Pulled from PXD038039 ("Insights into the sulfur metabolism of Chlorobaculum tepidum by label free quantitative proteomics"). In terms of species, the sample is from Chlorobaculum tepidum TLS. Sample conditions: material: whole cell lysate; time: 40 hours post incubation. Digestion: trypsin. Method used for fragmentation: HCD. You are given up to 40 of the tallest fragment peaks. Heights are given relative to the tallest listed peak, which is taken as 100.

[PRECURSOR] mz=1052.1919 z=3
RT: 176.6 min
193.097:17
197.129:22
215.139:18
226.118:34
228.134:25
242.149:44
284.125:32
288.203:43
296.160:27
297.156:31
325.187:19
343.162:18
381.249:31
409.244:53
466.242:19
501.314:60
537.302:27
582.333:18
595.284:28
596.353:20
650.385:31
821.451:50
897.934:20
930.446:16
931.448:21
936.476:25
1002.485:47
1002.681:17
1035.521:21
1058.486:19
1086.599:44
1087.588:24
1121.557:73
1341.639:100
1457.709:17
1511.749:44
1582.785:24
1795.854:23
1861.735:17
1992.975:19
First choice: (pyro)-QIALQLDTPQAPTPDAGIGYGQDLLEQYR (0.99)
Calculated monoisotopic mass: 3153.5619 Da | Explained intensity: 61% | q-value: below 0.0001 | Species: Chlorobaculum tepidum | Observed mass: 3153.554 Da | Residues the ladder does not order: Q1-A3, D7-A11, P12-T13, P14-D15, G17-I18, G19-Y20, G21-Q22, Q27-R29
Explained peaks: 466.24 y3; 595.28 y4; 821.45 y6; 936.48 y7; 1121.56 y9; 1341.64 y11; 1511.75 y13; 1582.79 y14; 897.93 y16^2; 1992.98 y18; 296.16 b3; 409.24 b4; 537.30 b5; 650.39 b6; 197.13 a2; 381.25 a4; 226.12 internal PQ; 228.13 internal GIG; 242.15 internal LQ; 284.13 internal PDA; 297.16 internal PQA